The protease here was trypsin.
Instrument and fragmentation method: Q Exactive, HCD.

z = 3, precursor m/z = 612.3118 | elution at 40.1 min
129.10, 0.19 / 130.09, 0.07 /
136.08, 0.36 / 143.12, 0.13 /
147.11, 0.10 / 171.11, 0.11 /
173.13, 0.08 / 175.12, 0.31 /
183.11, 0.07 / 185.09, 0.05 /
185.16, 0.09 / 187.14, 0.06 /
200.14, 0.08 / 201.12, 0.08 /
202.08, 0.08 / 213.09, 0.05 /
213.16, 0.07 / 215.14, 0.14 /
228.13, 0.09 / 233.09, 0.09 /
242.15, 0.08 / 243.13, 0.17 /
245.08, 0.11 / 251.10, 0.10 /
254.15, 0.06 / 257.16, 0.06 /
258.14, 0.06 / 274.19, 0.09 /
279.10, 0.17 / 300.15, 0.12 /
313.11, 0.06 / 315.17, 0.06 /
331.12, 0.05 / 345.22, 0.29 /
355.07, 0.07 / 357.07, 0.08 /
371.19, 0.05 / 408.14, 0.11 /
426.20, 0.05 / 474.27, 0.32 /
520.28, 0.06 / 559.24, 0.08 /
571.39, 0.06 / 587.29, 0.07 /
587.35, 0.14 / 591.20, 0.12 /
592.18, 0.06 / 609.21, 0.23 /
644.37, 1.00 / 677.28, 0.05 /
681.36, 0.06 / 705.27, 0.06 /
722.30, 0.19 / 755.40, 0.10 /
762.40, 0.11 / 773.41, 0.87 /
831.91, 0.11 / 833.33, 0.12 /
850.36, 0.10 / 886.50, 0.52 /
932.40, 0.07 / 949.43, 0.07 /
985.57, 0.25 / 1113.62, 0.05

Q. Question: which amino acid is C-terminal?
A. Arginine, R.

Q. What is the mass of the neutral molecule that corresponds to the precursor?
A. Mass (neutral) 1833.914 Da, computed as (m/z − 1.00728) × 3.

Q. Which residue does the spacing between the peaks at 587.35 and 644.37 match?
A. The interval measures 57.02 and matches glycine (G), residue mass 57.02.

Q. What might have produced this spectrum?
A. YDESNIQVLEGLEAVR (very strong, 99%)

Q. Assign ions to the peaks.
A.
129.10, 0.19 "?" / 130.09, 0.07 "?" /
136.08, 0.36 "imm Y" / 143.12, 0.13 "int. GL-CO" /
147.11, 0.10 "?" / 171.11, 0.11 "int. GL" /
173.13, 0.08 "?" / 175.12, 0.31 "y1" /
183.11, 0.07 "?" / 185.09, 0.05 "?" /
185.16, 0.09 "int. VL-CO" / 187.14, 0.06 "?" /
200.14, 0.08 "int. NI-CO" / 201.12, 0.08 "?" /
202.08, 0.08 "int. SN" / 213.09, 0.05 "?" /
213.16, 0.07 "int. VL" / 215.14, 0.14 "int. LE-CO" /
228.13, 0.09 "int. NI" / 233.09, 0.09 "?" /
242.15, 0.08 "int. IQ" / 243.13, 0.17 "int. LE" /
245.08, 0.11 "int. DE" / 251.10, 0.10 "a2" /
254.15, 0.06 "?" / 257.16, 0.06 "y2-NH3" /
258.14, 0.06 "?" / 274.19, 0.09 "y2" /
279.10, 0.17 "b2" / 300.15, 0.12 "int. LEG" /
313.11, 0.06 "int. ESN-H2O" / 315.17, 0.06 "int. SNI" /
331.12, 0.05 "int. ESN" / 345.22, 0.29 "y3" /
355.07, 0.07 "?" / 357.07, 0.08 "?" /
371.19, 0.05 "int. GLEA" / 408.14, 0.11 "b3" /
426.20, 0.05 "?" / 474.27, 0.32 "y4" /
520.28, 0.06 "?" / 559.24, 0.08 "?" /
571.39, 0.06 "?" / 587.29, 0.07 "?" /
587.35, 0.14 "y5" / 591.20, 0.12 "b5-H2O" /
592.18, 0.06 "b5-NH3" / 609.21, 0.23 "b5" /
644.37, 1.00 "y6" / 677.28, 0.05 "?" /
681.36, 0.06 "?" / 705.27, 0.06 "b6-NH3" /
722.30, 0.19 "b6" / 755.40, 0.10 "y7-H2O" /
762.40, 0.11 "?" / 773.41, 0.87 "y7" /
831.91, 0.11 "?" / 833.33, 0.12 "b7-NH3" /
850.36, 0.10 "b7" / 886.50, 0.52 "y8" /
932.40, 0.07 "b8-NH3" / 949.43, 0.07 "b8" /
985.57, 0.25 "y9" / 1113.62, 0.05 "y10"